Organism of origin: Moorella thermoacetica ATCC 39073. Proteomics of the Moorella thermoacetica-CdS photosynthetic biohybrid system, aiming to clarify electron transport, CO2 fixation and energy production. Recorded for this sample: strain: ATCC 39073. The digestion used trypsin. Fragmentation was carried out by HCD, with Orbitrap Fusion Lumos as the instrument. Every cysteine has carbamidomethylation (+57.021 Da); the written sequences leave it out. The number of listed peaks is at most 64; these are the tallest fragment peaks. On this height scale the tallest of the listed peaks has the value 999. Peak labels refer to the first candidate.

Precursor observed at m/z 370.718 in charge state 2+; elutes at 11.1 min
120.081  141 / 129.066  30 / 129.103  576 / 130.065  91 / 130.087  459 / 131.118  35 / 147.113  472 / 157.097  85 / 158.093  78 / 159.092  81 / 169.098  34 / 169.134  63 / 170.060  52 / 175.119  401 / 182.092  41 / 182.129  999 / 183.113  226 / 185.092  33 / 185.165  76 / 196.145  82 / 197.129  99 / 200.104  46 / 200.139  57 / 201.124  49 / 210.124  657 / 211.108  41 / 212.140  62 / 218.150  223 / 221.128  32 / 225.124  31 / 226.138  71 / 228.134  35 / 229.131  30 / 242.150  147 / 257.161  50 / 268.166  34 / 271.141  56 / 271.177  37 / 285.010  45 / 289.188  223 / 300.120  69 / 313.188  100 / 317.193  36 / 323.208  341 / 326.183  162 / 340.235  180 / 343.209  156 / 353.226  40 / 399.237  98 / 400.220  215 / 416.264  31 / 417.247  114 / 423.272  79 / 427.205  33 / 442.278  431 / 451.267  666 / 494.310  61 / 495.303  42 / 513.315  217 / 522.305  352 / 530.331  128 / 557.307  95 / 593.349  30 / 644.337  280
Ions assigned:
| m/z | ion |
|---|---|
| 147.113 | y1 |
| 218.150 | y2 |
| 289.188 | y3 |
| 417.247 | y4 |
| 530.331 | y5 |
| 211.108 | b2 |
| 129.103 | y1-H2O |
| 130.087 | y1-NH3 |
| 200.139 | y2-H2O |
| 201.124 | y2-NH3 |
| 271.177 | y3-H2O |
| 399.237 | y4-H2O |
| 400.220 | y4-NH3 |
| 183.113 | a2 |
| 271.141 | internal QAA |
| 313.188 | internal IQA |
Possible sequences:
1. [Gln->pyro-Glu]-QVIQAAK - 0.99
Matched intensity: 31%; Species: Moorella thermoacetica; Measured neutral mass: 739.421 Da; Order not shown by the fragments: Q1-V2